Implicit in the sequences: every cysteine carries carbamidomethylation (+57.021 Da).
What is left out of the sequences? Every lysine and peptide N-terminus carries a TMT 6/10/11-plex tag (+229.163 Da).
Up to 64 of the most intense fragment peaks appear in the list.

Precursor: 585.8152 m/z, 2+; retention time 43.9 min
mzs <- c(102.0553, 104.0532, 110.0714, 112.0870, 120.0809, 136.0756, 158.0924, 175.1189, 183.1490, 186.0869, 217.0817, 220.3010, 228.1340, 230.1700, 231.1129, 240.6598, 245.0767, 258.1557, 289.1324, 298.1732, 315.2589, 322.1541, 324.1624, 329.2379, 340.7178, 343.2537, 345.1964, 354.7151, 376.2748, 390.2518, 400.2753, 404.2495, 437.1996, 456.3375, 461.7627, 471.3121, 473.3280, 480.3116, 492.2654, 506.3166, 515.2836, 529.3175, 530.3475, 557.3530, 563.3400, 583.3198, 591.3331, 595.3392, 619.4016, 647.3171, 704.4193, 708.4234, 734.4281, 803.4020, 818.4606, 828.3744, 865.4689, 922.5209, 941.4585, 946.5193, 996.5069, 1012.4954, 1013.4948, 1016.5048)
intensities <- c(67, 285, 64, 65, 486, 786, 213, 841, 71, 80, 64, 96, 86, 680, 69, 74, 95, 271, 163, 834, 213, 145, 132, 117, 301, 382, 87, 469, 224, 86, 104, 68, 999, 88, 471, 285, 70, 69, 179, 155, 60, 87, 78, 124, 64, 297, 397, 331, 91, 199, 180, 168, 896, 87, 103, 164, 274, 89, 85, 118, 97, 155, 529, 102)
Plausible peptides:
1. LYLDMMR	99%
Modified residues: only the fixed ones
Elemental formula: C49[13C]4H88N11[15N]O13S2
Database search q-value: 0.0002
Identified fragments: 104.0532 imm. M, 112.0870 imm. R-NH3, 136.0756 imm. Y, 158.0924 y1-NH3, 175.1189 y1, 230.1700 cleaved tag, 289.1324 y2-NH3, 315.2589 a1, 343.2537 b1, 437.1996 y3, 506.3166 b2, 619.4016 b3, 734.4281 b4, 828.3744 y6, 865.4689 b5, 996.5069 b6
Another precursor seems to contribute: DFVINAGYPLDM[Oxidation]R (3+, m/z 585.97): 322.1541 y2, 492.2654 b2, 591.3331 b3, 647.3171 y5, 704.4193 b4, 818.4606 b5, 946.5193 b7

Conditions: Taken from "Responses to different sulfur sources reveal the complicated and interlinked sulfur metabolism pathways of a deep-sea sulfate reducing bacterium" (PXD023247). Source species: Oceanidesulfovibrio marinus. Conditions of this sample: run type: fraction series; strain: CS1; material: cells. The sample was digested using trypsin. Precursors were fragmented using HCD; instrument: Q Exactive Plus.